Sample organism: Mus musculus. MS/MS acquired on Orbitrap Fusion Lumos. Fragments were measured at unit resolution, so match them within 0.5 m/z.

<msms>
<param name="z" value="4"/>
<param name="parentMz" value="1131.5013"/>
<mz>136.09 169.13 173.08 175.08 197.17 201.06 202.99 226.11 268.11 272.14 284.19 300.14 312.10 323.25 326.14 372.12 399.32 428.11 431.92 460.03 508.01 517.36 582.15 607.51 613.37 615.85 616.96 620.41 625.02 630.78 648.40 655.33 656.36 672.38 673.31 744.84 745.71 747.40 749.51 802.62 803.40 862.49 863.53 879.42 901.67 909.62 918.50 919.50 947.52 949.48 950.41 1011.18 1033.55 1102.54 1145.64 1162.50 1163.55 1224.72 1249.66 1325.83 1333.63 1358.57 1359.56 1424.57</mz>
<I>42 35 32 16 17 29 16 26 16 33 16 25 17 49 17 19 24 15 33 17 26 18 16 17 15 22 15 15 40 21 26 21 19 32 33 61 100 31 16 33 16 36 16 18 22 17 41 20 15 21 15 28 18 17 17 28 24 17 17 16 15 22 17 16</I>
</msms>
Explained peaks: none made
Top hit: no reliable match
Observed mass: 4521.976 Da